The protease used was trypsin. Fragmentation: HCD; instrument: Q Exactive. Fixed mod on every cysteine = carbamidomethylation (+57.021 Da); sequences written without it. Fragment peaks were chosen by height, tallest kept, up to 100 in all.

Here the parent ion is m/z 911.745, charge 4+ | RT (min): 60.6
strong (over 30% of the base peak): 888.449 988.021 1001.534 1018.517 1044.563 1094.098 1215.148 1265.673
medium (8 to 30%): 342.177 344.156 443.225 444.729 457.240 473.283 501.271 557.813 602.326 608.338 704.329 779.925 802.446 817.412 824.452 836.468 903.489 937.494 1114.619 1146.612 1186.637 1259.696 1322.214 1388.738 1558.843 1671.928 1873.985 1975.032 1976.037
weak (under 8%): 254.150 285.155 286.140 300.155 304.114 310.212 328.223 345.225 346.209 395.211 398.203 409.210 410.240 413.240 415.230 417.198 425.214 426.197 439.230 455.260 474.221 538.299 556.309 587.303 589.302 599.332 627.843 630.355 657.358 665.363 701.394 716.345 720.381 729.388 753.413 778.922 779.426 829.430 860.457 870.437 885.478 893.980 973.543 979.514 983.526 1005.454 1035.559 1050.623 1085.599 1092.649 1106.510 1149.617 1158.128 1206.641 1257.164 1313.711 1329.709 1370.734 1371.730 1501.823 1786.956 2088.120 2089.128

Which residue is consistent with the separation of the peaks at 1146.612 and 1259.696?
Peak-to-peak difference 113.084; matches leucine or isoleucine (L/I), residue mass 113.084.

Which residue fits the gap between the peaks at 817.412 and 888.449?
For a gap of 71.037, the match is alanine (A), with residue mass 71.037.

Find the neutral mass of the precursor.
With 1.00728 as the proton mass, (m/z − 1.00728) × 4 = 3642.951 Da.

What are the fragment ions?
y3 +LGR = 345.225 | y4 +Q = 473.283 | y5 +E = 602.326 | y6 +V = 701.394 | y7 +T = 802.446 | y8 +T = 903.489 | y9 +D = 1018.517 | y10 +K = 1146.612 | y11 +L = 1259.696 | y11++ = 630.355 | y12 +E = 1388.738 | y13 +L = 1501.823 | y14 +G = 1558.843 | y14++ = 779.925 | y15 +L = 1671.928 | y15++ = 836.468 | y16 +D = 1786.956 | y16++ = 893.980 | y17 +S = 1873.985 | y17++ = 937.494 | y18 +T = 1975.032 | y18++ = 988.021 | y19 +I = 2088.120 | y19++ = 1044.563 | y20++ +V = 1094.098 | y21++ +Q = 1158.128 | y22++ +G = 1186.637 | y23++ +G = 1215.148 | y24++ +T = 1265.673 | y25++ +L = 1322.214 | b5 = 589.302 | b6 +D = 704.329 | b7 +I = 817.412 | b7++ = 409.210 | b8 +A = 888.449 | b8++ = 444.729 | b9 +I = 1001.534 | b9++ = 501.271 | b10 +L = 1114.619 | b10++ = 557.813 | b11++ +T = 608.338 | b13 +GG = 1329.709 | b13++ = 665.363 | b14++ +Q = 729.388 | b15++ +V = 778.922 | b25++ = 1313.711 | y8-H2O = 885.478 | y12-H2O = 1370.734 | y18-NH3++ = 979.514 | y19-H2O++ = 1035.559 | y21-NH3++ = 1149.617 | y23-NH3++ = 1206.641 | y24-NH3++ = 1257.164 | b6-NH3++ = 344.156 | b7-CH4SO = 753.413 | b8-CH4SO = 824.452 | b8-H2O = 870.437 | b9-H2O = 983.526 | b10-CH4SO = 1050.623 | b11-H2O++ = 599.332 | b12-H2O++ = 627.843 | b14-H2O++ = 720.381 | a8 = 860.457 | a9 = 973.543 | internal GQV = 285.155 | internal DLG = 286.140 | internal DIA = 300.155 | internal TSD = 304.114 | internal ILT-H2O = 310.212 | internal ILT = 328.223 | internal GGQV = 342.177 | internal DIAI = 413.240 | internal ITSD = 417.198 | b15++ isotope = 779.426 | y12-H2O isotope = 1371.730 | y18 isotope = 1976.037 | y19 isotope = 2089.128

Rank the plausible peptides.
KAM(+15.99)LEDIAILTGGQVITSDLGLELKDTTVEQLGR
Estimated confidence: high, 99%